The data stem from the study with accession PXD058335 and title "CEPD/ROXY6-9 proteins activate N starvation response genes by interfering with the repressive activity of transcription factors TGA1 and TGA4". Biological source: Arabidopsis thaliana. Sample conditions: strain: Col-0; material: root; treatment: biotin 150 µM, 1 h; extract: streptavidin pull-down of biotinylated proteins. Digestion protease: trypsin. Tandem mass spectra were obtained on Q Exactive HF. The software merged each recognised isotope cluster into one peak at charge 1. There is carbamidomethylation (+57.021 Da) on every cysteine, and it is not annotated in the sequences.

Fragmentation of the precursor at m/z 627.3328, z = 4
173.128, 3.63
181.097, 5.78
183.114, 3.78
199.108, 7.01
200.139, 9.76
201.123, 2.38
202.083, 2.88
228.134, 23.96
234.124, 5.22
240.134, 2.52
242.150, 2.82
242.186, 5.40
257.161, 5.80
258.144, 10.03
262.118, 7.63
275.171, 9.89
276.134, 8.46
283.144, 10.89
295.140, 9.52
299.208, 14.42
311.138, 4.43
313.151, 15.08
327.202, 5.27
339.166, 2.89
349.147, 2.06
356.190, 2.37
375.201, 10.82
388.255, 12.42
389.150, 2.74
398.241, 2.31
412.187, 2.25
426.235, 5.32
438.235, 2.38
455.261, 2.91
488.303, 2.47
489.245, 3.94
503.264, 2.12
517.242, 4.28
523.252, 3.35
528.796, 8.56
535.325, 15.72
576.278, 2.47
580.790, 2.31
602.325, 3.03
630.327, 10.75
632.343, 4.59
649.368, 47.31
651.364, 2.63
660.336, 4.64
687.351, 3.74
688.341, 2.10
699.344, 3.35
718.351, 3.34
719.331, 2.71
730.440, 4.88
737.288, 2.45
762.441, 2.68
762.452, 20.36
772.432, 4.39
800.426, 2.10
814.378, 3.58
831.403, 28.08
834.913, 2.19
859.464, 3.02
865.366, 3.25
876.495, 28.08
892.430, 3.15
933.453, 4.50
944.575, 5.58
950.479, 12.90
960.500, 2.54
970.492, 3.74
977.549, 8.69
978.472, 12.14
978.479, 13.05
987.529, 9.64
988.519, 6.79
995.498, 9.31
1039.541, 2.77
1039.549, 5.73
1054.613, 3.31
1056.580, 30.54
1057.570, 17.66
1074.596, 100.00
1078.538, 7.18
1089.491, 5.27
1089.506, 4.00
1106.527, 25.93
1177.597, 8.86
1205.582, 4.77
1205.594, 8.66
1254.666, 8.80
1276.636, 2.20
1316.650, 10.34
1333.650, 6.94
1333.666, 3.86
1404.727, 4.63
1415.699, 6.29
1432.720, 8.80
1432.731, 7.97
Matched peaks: 275.171 is y_2+ +QK, 388.255 is y_3+ +L, 535.325 is y_4+ +F, 649.368 is y_5+ +N, 762.452 is y_6+ +I, 876.495 is y_7+ +N, 977.549 is y_8+ +T, 1074.596 is y_9+ +P, 651.364 is y_12++ +AGV, 242.186 is b_2+ +LK, 517.242 is b_4+ +DC, 630.327 is b_5+ +L, 831.403 is b_7+ +SN, 978.472 is b_8+ +F, 1106.527 is b_9+ +Q, 1205.594 is b_10+ +V, 1276.636 is b_11+ +A, 1333.650 is b_12+ +G, 1432.720 is b_13+ +V, 257.161 is y_2-H2O+, 258.144 is y_2-NH3+, 632.343 is y_5-NH3+, 859.464 is y_7-NH3+, 1056.580 is y_9-H2O+, 1057.570 is y_9-NH3+, 528.796 is y_9-H2O++, 699.344 is b_6-H2O+, 814.378 is b_7-NH3+, 1089.506 is b_9-NH3+, 1415.699 is b_13-NH3+, 489.245 is a_4+, 950.479 is a_8+, 1078.538 is a_9+, 1177.597 is a_10+, 1404.727 is a_13+, 173.128 is internal LS-CO, 181.097 is internal PT-H2O, 183.114 is internal LS-H2O, 199.108 is internal PT, 200.139 is internal QV-CO, 201.123 is internal LS, 202.083 is internal SN, 228.134 is internal QV, 234.124 is internal NF-CO, 242.150 is internal LQ, 262.118 is internal NF, 276.134 is internal FQ, 295.140 is internal PTN-H2O, 313.151 is internal PTN, 327.202 is internal VAGV, 356.190 is internal QVAG, 375.201 is internal FQV, 389.150 is internal DCL, 426.235 is internal PTNI, 503.264 is internal NFLQ
Proposed peptides: {"LKDCLSNFQVAGVPTNINFLQK": 0.99}
Molecular formula: C112H180N30O33S
Precursor mass error: -1.1 ppm
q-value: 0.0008
Stretches of unproven order: L1-K2, D3-C4, S6-N7, Q21-K22